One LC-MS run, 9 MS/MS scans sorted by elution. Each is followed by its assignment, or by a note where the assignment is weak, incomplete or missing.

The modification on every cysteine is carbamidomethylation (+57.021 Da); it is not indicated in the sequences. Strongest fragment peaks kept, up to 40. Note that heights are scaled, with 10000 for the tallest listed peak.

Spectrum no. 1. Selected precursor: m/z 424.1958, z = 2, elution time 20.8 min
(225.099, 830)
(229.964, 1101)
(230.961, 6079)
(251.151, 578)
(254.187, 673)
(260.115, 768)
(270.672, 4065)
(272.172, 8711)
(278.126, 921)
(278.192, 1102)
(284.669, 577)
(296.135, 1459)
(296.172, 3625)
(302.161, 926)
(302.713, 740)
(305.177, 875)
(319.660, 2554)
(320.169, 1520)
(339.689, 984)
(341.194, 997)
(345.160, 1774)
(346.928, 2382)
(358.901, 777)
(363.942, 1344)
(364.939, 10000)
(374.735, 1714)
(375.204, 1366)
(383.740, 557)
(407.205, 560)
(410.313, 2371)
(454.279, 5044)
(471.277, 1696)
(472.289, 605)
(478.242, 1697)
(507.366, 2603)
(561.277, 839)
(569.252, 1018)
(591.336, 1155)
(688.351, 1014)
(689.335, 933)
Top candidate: ASHLS(ph)PR
Posterior probability: 50%
Competing matches: ASHIS(ph)PR, 50%
Mass alone cannot separate the I and L versions.
Neutral mass: 846.377 Da
Annotated peaks (best match):
(225.099, 830) ?
(229.964, 1101) ?
(230.961, 6079) ?
(251.151, 578) ?
(254.187, 673) ?
(260.115, 768) ?
(270.672, 4065) ?
(272.172, 8711) y_2
(278.126, 921) b_3-H2O
(278.192, 1102) ?
(284.669, 577) ?
(296.135, 1459) b_3
(296.172, 3625) y_5-H3PO4^2
(302.161, 926) ?
(302.713, 740) ?
(305.177, 875) ?
(319.660, 2554) ?
(320.169, 1520) ?
(339.689, 984) y_6-H3PO4^2
(341.194, 997) y_3-H3PO4
(345.160, 1774) y_5^2
(346.928, 2382) ?
(358.901, 777) ?
(363.942, 1344) ?
(364.939, 10000) ?
(374.735, 1714) ?
(375.204, 1366) parent-H3PO4^2
(383.740, 557) ?
(407.205, 560) ?
(410.313, 2371) ?
(454.279, 5044) y_4-H3PO4
(471.277, 1696) ?
(472.289, 605) ?
(478.242, 1697) b_5-H3PO4
(507.366, 2603) ?
(561.277, 839) ?
(569.252, 1018) ?
(591.336, 1155) y_5-H3PO4
(688.351, 1014) ?
(689.335, 933) ?

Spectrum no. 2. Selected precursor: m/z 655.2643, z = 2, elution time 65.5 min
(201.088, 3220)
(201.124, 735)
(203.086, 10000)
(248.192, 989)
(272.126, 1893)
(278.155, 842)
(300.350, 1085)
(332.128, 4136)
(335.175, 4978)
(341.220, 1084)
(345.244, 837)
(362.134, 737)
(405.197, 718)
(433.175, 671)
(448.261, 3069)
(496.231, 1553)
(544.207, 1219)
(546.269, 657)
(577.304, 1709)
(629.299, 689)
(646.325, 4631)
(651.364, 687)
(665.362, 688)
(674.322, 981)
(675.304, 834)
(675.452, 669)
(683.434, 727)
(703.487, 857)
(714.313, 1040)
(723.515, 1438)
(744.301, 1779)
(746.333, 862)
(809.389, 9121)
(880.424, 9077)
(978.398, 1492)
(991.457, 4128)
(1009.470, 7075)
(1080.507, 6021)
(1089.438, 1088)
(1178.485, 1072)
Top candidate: MAEAYS(ph)EIGMK
Posterior probability: 99%
Chemical formula: C52H85N12O21PS2
Matched intensity: 76%
Cleavages seen: 8 of 10
Neutral mass: 1308.514 Da
Annotated peaks:
(201.088, 3220) int. AE
(201.124, 735) ?
(203.086, 10000) b_2
(248.192, 989) ?
(272.126, 1893) int. AEA
(278.155, 842) y_2
(300.350, 1085) ?
(332.128, 4136) b_3
(335.175, 4978) y_3
(341.220, 1084) ?
(345.244, 837) ?
(362.134, 737) ?
(405.197, 718) y_7-H3PO4^2
(433.175, 671) ?
(448.261, 3069) y_4
(496.231, 1553) ?
(544.207, 1219) ?
(546.269, 657) ?
(577.304, 1709) y_5
(629.299, 689) ?
(646.325, 4631) y_6-H3PO4
(651.364, 687) ?
(665.362, 688) ?
(674.322, 981) ?
(675.304, 834) ?
(675.452, 669) ?
(683.434, 727) ?
(703.487, 857) ?
(714.313, 1040) ?
(723.515, 1438) ?
(744.301, 1779) y_6
(746.333, 862) ?
(809.389, 9121) y_7-H3PO4
(880.424, 9077) y_8-H3PO4
(978.398, 1492) y_8
(991.457, 4128) ?
(1009.470, 7075) y_9-H3PO4
(1080.507, 6021) y_10-H3PO4
(1089.438, 1088) y_9-H2O
(1178.485, 1072) y_10

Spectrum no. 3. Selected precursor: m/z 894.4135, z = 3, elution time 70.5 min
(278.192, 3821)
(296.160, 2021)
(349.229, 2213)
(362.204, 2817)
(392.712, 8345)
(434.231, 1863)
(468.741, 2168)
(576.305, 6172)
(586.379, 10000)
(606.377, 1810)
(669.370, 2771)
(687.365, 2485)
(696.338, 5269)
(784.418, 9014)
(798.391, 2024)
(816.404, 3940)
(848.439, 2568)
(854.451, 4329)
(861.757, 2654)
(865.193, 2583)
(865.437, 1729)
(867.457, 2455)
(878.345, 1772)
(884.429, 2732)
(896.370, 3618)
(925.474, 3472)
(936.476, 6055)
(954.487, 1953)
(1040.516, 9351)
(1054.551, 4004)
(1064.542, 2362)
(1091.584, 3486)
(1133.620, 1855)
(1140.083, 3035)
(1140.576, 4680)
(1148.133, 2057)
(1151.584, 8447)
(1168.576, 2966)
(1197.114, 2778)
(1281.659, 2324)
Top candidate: EGS(ph)GRFSLPGATCLQGEGQGHLSQK
Posterior probability: 45%
Competing matches: EGSGRFS(ph)LPGATCLQGEGQGHLSQK, 45%
Localization is not certain.
Neutral mass: 2680.219 Da
Annotated peaks (best match):
(278.192, 3821) ?
(296.160, 2021) ?
(349.229, 2213) ?
(362.204, 2817) y_3
(392.712, 8345) ?
(434.231, 1863) ?
(468.741, 2168) ?
(576.305, 6172) ?
(586.379, 10000) ?
(606.377, 1810) ?
(669.370, 2771) y_6
(687.365, 2485) ?
(696.338, 5269) ?
(784.418, 9014) ?
(798.391, 2024) y_15-H2O^2
(816.404, 3940) b_8-H3PO4
(848.439, 2568) ?
(854.451, 4329) y_8
(861.757, 2654) parent-H3PO4^3
(865.193, 2583) ?
(865.437, 1729) ?
(867.457, 2455) ?
(878.345, 1772) ?
(884.429, 2732) y_17^2
(896.370, 3618) b_8-H2O
(925.474, 3472) ?
(936.476, 6055) ?
(954.487, 1953) ?
(1040.516, 9351) y_10
(1054.551, 4004) ?
(1064.542, 2362) ?
(1091.584, 3486) ?
(1133.620, 1855) ?
(1140.083, 3035) ?
(1140.576, 4680) ?
(1148.133, 2057) ?
(1151.584, 8447) ?
(1168.576, 2966) y_11
(1197.114, 2778) ?
(1281.659, 2324) y_12

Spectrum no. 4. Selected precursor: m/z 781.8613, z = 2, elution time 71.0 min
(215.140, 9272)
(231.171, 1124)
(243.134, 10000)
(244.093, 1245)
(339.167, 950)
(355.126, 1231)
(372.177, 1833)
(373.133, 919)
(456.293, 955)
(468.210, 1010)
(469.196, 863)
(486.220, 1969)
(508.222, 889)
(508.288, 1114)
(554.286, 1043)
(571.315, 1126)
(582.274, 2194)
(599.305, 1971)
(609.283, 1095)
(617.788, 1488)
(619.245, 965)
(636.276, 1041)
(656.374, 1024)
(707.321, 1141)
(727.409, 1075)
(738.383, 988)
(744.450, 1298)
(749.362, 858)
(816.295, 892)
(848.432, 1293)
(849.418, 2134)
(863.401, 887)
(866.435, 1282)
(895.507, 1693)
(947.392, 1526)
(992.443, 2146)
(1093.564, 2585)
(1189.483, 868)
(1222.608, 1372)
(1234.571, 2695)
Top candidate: LEENLQETHS(ph)AVL
Posterior probability: 85%
Competing matches: LEENLQET(ph)HSAVL, 15%
Localization is not certain.
Chemical formula: C63H104N17O27P
Matched intensity: 67%
Cleavages seen: 5 of 12
Neutral mass: 1561.708 Da
Annotated peaks (best match):
(215.140, 9272) a_2
(231.171, 1124) y_2
(243.134, 10000) b_2
(244.093, 1245) int. EN
(339.167, 950) ?
(355.126, 1231) int. EEN-H2O
(372.177, 1833) b_3
(373.133, 919) int. EEN
(456.293, 955) ?
(468.210, 1010) b_4-H2O
(469.196, 863) b_4-NH3
(486.220, 1969) b_4
(508.222, 889) ?
(508.288, 1114) y_5-H3PO4
(554.286, 1043) ?
(571.315, 1126) ?
(582.274, 2194) b_5-NH3
(599.305, 1971) b_5
(609.283, 1095) ?
(617.788, 1488) b_11-H3PO4^2
(619.245, 965) ?
(636.276, 1041) ?
(656.374, 1024) ?
(707.321, 1141) ?
(727.409, 1075) ?
(738.383, 988) y_7-H3PO4
(744.450, 1298) ?
(749.362, 858) ?
(816.295, 892) ?
(848.432, 1293) ?
(849.418, 2134) ?
(863.401, 887) ?
(866.435, 1282) y_8-H3PO4
(895.507, 1693) ?
(947.392, 1526) y_8-NH3
(992.443, 2146) ?
(1093.564, 2585) y_10-H3PO4
(1189.483, 868) ?
(1222.608, 1372) y_11-H3PO4
(1234.571, 2695) b_11-H3PO4

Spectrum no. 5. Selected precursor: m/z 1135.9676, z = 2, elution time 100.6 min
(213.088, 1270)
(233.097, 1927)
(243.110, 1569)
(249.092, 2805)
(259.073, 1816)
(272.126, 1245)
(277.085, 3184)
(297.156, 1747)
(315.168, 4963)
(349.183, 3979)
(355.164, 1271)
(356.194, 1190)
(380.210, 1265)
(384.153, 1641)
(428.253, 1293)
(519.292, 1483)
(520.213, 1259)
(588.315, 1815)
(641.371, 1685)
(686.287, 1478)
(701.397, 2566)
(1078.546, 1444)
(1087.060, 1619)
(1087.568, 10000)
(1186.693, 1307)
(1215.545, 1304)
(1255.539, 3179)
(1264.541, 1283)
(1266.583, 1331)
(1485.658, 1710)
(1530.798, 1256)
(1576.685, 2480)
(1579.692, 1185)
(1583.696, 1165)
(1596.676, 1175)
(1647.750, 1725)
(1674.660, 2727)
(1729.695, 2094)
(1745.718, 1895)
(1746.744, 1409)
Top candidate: NSLLAGGDDDTM(ox)S(ph)VIS(ph)GISSR
Posterior probability: 55%
Competing matches: NSLLAGGDDDT(ph)M(ox)SVIS(ph)GISSR, 35%
Localization is not certain.
Neutral mass: 2269.921 Da
Annotated peaks (best match):
(213.088, 1270) ?
(233.097, 1927) ?
(243.110, 1569) ?
(249.092, 2805) ?
(259.073, 1816) ?
(272.126, 1245) ?
(277.085, 3184) ?
(297.156, 1747) b_3-H2O
(315.168, 4963) b_3
(349.183, 3979) y_3
(355.164, 1271) ?
(356.194, 1190) ?
(380.210, 1265) ?
(384.153, 1641) ?
(428.253, 1293) b_4
(519.292, 1483) y_5
(520.213, 1259) ?
(588.315, 1815) y_6-H3PO4
(641.371, 1685) ?
(686.287, 1478) y_6
(701.397, 2566) y_7-H3PO4
(1078.546, 1444) ?
(1087.060, 1619) ?
(1087.568, 10000) ?
(1186.693, 1307) ?
(1215.545, 1304) y_11-H3PO4
(1255.539, 3179) ?
(1264.541, 1283) ?
(1266.583, 1331) ?
(1485.658, 1710) ?
(1530.798, 1256) ?
(1576.685, 2480) ?
(1579.692, 1185) ?
(1583.696, 1165) ?
(1596.676, 1175) ?
(1647.750, 1725) ?
(1674.660, 2727) y_16-H3PO4
(1729.695, 2094) ?
(1745.718, 1895) y_17-H3PO4
(1746.744, 1409) ?

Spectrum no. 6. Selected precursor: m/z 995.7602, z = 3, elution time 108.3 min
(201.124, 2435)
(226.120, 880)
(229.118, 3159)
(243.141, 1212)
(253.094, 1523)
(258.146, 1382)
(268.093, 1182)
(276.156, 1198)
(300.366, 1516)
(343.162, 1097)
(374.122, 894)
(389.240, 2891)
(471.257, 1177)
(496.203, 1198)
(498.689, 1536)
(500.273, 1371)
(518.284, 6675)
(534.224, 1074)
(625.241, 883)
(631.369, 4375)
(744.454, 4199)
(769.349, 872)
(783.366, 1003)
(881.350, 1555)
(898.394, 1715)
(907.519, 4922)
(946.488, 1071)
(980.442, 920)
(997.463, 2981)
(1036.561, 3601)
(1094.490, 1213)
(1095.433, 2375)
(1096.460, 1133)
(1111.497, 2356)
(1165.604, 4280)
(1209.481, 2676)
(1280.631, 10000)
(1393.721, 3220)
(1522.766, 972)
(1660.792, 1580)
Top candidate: VENKS(ph)NEDVNSS(ph)ELDEEYLIELEK
Posterior probability: 70%
Competing matches: VENKS(ph)NEDVNS(ph)SELDEEYLIELEK, 25%
Localization is not certain.
Neutral mass: 2984.259 Da
Annotated peaks (best match):
(201.124, 2435) a_2
(226.120, 880) ?
(229.118, 3159) b_2
(243.141, 1212) ?
(253.094, 1523) ?
(258.146, 1382) y_2-H2O
(268.093, 1182) ?
(276.156, 1198) y_2
(300.366, 1516) ?
(343.162, 1097) b_3
(374.122, 894) int. DEE
(389.240, 2891) y_3
(471.257, 1177) b_4
(496.203, 1198) ?
(498.689, 1536) b_8^2
(500.273, 1371) y_4-H2O
(518.284, 6675) y_4
(534.224, 1074) ?
(625.241, 883) ?
(631.369, 4375) y_5
(744.454, 4199) y_6
(769.349, 872) ?
(783.366, 1003) b_7-H3PO4
(881.350, 1555) b_7
(898.394, 1715) b_8-H3PO4
(907.519, 4922) y_7
(946.488, 1071) ?
(980.442, 920) ?
(997.463, 2981) b_9-H3PO4
(1036.561, 3601) y_8
(1094.490, 1213) ?
(1095.433, 2375) b_9
(1096.460, 1133) ?
(1111.497, 2356) b_10-H3PO4
(1165.604, 4280) y_9
(1209.481, 2676) b_10
(1280.631, 10000) y_10
(1393.721, 3220) y_11
(1522.766, 972) y_12
(1660.792, 1580) ?

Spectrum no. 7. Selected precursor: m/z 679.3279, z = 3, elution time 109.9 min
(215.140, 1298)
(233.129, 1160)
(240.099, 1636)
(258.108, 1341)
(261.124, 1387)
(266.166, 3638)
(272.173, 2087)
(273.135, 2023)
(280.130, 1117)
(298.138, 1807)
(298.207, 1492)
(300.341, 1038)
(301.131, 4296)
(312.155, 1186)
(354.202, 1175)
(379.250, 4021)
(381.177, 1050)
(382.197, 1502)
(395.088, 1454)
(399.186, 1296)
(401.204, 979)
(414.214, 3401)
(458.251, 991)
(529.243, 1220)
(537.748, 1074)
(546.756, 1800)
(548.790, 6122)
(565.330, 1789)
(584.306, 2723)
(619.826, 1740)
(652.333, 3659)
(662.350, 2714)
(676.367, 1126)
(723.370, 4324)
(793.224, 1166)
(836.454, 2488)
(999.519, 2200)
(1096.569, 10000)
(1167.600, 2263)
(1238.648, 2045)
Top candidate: TSS(ph)LDTLAAPYLAGHWPR
Posterior probability: 45%
Competing matches: TS(ph)SLDTLAAPYLAGHWPR, 35%; T(ph)SSLDTLAAPYLAGHWPR, 10%; TSSLDT(ph)LAAPYLAGHWPR, 5%
Localization is not certain.
Neutral mass: 2034.962 Da
Annotated peaks (best match):
(215.140, 1298) int. TL
(233.129, 1160) int. PY-CO
(240.099, 1636) ?
(258.108, 1341) b_3-H3PO4
(261.124, 1387) int. PY
(266.166, 3638) ?
(272.173, 2087) y_2
(273.135, 2023) ?
(280.130, 1117) ?
(298.138, 1807) ?
(298.207, 1492) ?
(300.341, 1038) ?
(301.131, 4296) ?
(312.155, 1186) ?
(354.202, 1175) ?
(379.250, 4021) ?
(381.177, 1050) ?
(382.197, 1502) ?
(395.088, 1454) ?
(399.186, 1296) ?
(401.204, 979) int. DTLA
(414.214, 3401) ?
(458.251, 991) y_3
(529.243, 1220) ?
(537.748, 1074) ?
(546.756, 1800) ?
(548.790, 6122) y_9^2
(565.330, 1789) ?
(584.306, 2723) y_10^2
(619.826, 1740) y_11^2
(652.333, 3659) y_5
(662.350, 2714) ?
(676.367, 1126) y_12^2
(723.370, 4324) y_6
(793.224, 1166) ?
(836.454, 2488) y_7
(999.519, 2200) y_8
(1096.569, 10000) y_9
(1167.600, 2263) y_10
(1238.648, 2045) y_11

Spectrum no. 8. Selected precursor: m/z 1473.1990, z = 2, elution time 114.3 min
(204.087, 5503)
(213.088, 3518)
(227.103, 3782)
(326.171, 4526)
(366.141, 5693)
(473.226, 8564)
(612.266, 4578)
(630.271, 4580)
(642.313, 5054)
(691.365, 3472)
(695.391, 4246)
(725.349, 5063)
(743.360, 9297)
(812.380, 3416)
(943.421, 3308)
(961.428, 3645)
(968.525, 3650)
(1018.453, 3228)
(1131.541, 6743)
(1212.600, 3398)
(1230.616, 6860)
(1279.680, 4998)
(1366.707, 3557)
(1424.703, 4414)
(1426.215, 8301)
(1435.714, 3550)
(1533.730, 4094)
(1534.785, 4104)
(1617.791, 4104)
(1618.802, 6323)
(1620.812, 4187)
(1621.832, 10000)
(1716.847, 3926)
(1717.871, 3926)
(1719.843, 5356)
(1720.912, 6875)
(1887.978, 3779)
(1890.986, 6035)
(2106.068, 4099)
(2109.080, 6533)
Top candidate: TPGESSAISMGIVSVSSPDVSS(ph)VSELTNK
Posterior probability: 40%
Competing matches: TPGESSAISMGIVSVSSPDVS(ph)SVSELTNK, 30%; TPGESSAISMGIVSVSS(ph)PDVSSVSELTNK, 10%; TPGESSAISMGIVSVS(ph)SPDVSSVSELTNK, 5%
Localization is not certain.
Neutral mass: 2944.383 Da
Annotated peaks (best match):
(204.087, 5503) ?
(213.088, 3518) ?
(227.103, 3782) ?
(326.171, 4526) ?
(366.141, 5693) ?
(473.226, 8564) ?
(612.266, 4578) b_7-H2O
(630.271, 4580) b_7
(642.313, 5054) ?
(691.365, 3472) y_6
(695.391, 4246) ?
(725.349, 5063) b_8-H2O
(743.360, 9297) b_8
(812.380, 3416) b_9-H2O
(943.421, 3308) b_10-H2O
(961.428, 3645) b_10
(968.525, 3650) ?
(1018.453, 3228) b_11
(1131.541, 6743) b_12
(1212.600, 3398) b_13-H2O
(1230.616, 6860) b_13
(1279.680, 4998) ?
(1366.707, 3557) ?
(1424.703, 4414) ?
(1426.215, 8301) ?
(1435.714, 3550) ?
(1533.730, 4094) ?
(1534.785, 4104) ?
(1617.791, 4104) y_16-H3PO4
(1618.802, 6323) y_16-H3PO4 isotope
(1620.812, 4187) ?
(1621.832, 10000) ?
(1716.847, 3926) ?
(1717.871, 3926) ?
(1719.843, 5356) ?
(1720.912, 6875) ?
(1887.978, 3779) ?
(1890.986, 6035) ?
(2106.068, 4099) ?
(2109.080, 6533) ?

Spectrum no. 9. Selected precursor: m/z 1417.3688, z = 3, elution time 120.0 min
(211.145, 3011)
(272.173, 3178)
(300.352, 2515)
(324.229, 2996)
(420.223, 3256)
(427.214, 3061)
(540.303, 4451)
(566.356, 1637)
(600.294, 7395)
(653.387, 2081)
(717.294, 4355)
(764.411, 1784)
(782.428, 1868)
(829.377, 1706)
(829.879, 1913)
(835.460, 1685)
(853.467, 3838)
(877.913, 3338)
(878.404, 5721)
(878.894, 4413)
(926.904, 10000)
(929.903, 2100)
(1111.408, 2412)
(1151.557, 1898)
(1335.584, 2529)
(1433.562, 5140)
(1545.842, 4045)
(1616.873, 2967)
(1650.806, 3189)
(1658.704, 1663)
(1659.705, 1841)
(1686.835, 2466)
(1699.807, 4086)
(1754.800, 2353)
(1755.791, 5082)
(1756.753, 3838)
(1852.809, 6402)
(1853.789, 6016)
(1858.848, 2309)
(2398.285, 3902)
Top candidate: DTPILLEAPTGLAEGSSLHTPLALPPPQPPQPSCS(ph)PCAPR
Posterior probability: 75%
Competing matches: DTPILLEAPTGLAEGSSLHTPLALPPPQPPQPS(ph)CSPCAPR, 15%
Localization is not certain.
Neutral mass: 4249.085 Da
Annotated peaks (best match):
(211.145, 3011) int. PI
(272.173, 3178) y_2
(300.352, 2515) ?
(324.229, 2996) int. PIL
(420.223, 3256) int. PPPQ
(427.214, 3061) b_4
(540.303, 4451) b_5
(566.356, 1637) int. PILLE
(600.294, 7395) y_5
(653.387, 2081) b_6
(717.294, 4355) y_12^2
(764.411, 1784) b_7-H2O
(782.428, 1868) b_7
(829.377, 1706) y_15-H3PO4^2
(829.879, 1913) y_15-H3PO4^2 isotope
(835.460, 1685) b_8-H2O
(853.467, 3838) b_8
(877.913, 3338) y_16-H3PO4^2
(878.404, 5721) ?
(878.894, 4413) ?
(926.904, 10000) y_16^2
(929.903, 2100) ?
(1111.408, 2412) y_9
(1151.557, 1898) ?
(1335.584, 2529) y_12-H3PO4
(1433.562, 5140) y_12
(1545.842, 4045) ?
(1616.873, 2967) ?
(1650.806, 3189) y_31^2
(1658.704, 1663) y_14
(1659.705, 1841) y_14 isotope
(1686.835, 2466) ?
(1699.807, 4086) ?
(1754.800, 2353) y_16-H3PO4
(1755.791, 5082) ?
(1756.753, 3838) ?
(1852.809, 6402) y_16
(1853.789, 6016) ?
(1858.848, 2309) ?
(2398.285, 3902) b_24

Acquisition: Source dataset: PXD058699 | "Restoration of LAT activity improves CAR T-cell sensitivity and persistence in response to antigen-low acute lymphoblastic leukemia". Source organism: Homo sapiens. Sample conditions: strain: Jurkat (CD22BBz CAR clone) co-incubated with NALM6; material: cells; time: 15 min co-incubation; extract: phosphopeptides (TiO2 and Fe-NTA enrichment); fraction: high pH fraction 11. The protein sample was treated with trypsin for digestion. Measured on Q Exactive HF-X (HCD).